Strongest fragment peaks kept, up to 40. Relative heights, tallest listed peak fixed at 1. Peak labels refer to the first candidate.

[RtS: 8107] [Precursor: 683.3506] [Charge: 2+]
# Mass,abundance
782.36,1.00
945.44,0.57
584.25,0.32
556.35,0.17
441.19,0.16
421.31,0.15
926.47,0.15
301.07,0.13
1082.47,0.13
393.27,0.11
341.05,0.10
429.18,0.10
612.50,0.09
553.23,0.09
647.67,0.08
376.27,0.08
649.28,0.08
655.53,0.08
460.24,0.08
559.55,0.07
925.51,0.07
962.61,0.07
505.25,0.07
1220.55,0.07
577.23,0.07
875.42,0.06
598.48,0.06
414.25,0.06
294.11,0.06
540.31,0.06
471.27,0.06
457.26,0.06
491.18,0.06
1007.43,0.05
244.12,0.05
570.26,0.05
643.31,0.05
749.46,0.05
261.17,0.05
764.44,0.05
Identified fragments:
294.11 y2
341.05 b6++
393.27 a4
421.31 b4
441.19 y3
556.35 y4
584.25 b5
598.48 y9++
764.44 y6-H2O
782.36 y6
925.51 b8
945.44 y7
1082.47 y8
Suggested sequence: VAIHYPEDFFK
Match confidence: 99%
Explained intensity: 60%
Backbone bonds with an ion: 8 of 10
Observed mass: 1364.687 Da
Stretches of unproven order: V1-A2, F10-K11

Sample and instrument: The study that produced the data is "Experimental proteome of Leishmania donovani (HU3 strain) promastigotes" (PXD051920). Organism of origin: Leishmania donovani. Experimental condition: strain: HU3; material: promastigote cells; time: mid-logarithmic growth phase; medium: RPMI with 10% fetal bovine serum and hemin. Digestion was done with trypsin. The instrument in this experiment was LTQ Orbitrap Velos. The fragment scans are low resolution (about ±0.5 m/z).